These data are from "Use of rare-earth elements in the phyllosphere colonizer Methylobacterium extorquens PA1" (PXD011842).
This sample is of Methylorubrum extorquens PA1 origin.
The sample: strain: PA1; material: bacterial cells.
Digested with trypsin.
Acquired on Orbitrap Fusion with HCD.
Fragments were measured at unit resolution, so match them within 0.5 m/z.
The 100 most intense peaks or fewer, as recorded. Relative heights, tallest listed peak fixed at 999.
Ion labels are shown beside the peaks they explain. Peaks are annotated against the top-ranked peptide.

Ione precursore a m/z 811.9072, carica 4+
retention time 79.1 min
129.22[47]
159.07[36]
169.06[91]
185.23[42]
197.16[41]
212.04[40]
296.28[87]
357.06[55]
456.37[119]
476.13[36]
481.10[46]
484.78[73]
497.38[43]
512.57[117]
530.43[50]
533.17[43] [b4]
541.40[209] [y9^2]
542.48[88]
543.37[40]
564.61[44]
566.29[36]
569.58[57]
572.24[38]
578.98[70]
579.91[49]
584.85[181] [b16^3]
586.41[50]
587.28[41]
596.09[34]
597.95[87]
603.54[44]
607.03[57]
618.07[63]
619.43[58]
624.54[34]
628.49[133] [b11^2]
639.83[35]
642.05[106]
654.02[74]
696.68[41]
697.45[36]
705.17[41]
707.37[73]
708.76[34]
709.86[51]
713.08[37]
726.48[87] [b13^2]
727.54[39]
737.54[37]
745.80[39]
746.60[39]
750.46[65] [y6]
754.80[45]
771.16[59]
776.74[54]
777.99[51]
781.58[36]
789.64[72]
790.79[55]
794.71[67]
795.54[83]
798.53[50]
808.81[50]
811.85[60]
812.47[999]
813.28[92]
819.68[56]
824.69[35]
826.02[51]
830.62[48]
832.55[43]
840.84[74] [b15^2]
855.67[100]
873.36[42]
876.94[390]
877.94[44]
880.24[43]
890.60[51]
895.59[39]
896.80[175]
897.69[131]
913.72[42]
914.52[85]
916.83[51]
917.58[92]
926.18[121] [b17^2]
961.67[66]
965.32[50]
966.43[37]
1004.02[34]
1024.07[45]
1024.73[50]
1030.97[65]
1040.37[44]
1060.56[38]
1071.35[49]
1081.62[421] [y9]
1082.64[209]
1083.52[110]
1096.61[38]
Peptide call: (+43.01)-MKETAESHLGQPVTQAVITVPAYFNDAQR (uncertain)